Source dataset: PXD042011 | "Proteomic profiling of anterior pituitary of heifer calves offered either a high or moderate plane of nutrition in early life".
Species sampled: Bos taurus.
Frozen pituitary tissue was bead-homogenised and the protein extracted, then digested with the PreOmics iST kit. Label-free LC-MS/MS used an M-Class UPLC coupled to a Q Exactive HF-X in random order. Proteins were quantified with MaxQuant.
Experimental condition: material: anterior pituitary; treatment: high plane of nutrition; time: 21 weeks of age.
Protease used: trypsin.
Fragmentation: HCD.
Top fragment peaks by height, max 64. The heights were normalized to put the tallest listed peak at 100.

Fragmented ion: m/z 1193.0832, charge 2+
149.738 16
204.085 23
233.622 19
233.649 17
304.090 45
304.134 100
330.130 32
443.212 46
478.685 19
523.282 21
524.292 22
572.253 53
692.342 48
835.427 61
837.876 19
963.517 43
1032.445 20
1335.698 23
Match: (+42.01)-ASELEYESVLC(+57.02)VKPDVSVYR
Match confidence: 0.90
Mods: acetylation on the N-terminus and carbamidomethylation on C11; Calculated mass: 2384.1570 Da; Precursor error: -2.2 ppm; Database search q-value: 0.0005; Measured neutral mass: 2384.152 Da; Order not fixed by the main ion series: A1-E3, Y6-V9, L10-V12, P14-V16, S17-R20
What each peak is:
149.738 16 unassigned
204.085 23 unassigned
233.622 19 unassigned
233.649 17 unassigned
304.090 45 unassigned
304.134 100 unassigned
330.130 32 b3
443.212 46 b4
478.685 19 unassigned
523.282 21 unassigned
524.292 22 y4
572.253 53 b5
692.342 48 unassigned
835.427 61 y7
837.876 19 unassigned
963.517 43 y8
1032.445 20 b9-18
1335.698 23 y11